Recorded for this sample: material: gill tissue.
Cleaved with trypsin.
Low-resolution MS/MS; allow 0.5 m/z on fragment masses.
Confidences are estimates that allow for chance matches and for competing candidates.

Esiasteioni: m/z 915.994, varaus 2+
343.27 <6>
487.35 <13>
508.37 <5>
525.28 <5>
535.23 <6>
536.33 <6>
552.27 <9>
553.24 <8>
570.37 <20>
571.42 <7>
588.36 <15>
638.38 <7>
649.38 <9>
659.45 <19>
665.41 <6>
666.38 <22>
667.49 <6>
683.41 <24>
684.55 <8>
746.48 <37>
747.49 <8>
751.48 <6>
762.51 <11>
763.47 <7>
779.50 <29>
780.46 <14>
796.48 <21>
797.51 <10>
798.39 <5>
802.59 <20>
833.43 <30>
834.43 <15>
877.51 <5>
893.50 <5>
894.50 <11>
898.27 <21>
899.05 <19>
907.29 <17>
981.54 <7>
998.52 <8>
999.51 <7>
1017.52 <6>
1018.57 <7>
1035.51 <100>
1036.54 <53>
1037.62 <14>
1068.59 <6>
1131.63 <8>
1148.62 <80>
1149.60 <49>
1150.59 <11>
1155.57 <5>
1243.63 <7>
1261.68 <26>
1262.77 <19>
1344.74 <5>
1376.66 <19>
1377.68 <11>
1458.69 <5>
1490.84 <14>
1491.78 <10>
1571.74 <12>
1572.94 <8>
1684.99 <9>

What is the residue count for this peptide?
The peptide is 17 residues long.

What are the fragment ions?
| m/z | ion |
|---|---|
| 487.35 | y4 |
| 588.36 | y5 +T |
| 659.45 | y6 +A |
| 746.48 | y7 +S |
| 833.43 | y8 +S |
| 1035.51 | y10 +DS |
| 1148.62 | y11 +L |
| 1261.68 | y12 +L |
| 1376.66 | y13 +D |
| 1490.84 | y14 +N |
| 802.59 | y15^2 +L |
| 683.41 | b6 |
| 796.48 | b7 +L |
| 998.52 | b9 +DS |
| 1243.63 | b12 +SSA |
| 1344.74 | b13 +T |
| 1458.69 | b14 +N |
| 1571.74 | b15 +I |
| 1684.99 | b16 +L |
| 1017.52 | y10-H2O |
| 1018.57 | y10-NH3 |
| 1131.63 | y11-NH3 |
| 552.27 | b5-H2O |
| 665.41 | b6-H2O |
| 666.38 | b6-NH3 |
| 779.50 | b7-NH3 |
| 893.50 | b8-H2O |
| 894.50 | b8-NH3 |
| 981.54 | b9-NH3 |
| 1068.59 | b10-NH3 |
| 1155.57 | b11-NH3 |
| 570.37 | b5 or y5-H2O |
| 907.29 | precursor-H2O^2 |
| 667.49 | b6-NH3 M+1 |
| 684.55 | b6 M+1 |
| 747.49 | y7 M+1 |
| 780.46 | b7-NH3 M+1 |
| 797.51 | b7 M+1 |
| 834.43 | y8 M+1 |
| 1036.54 | y10 M+1 |
| 1149.60 | y11 M+1 |
| 1262.77 | y12 M+1 |
| 1377.68 | y13 M+1 |
| 1491.78 | y14 M+1 |
| 1572.94 | b15 M+1 |

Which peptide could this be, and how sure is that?
LNLNDLLDSSSATNILK
Confidence in the match: 99%
Not ruled out: none found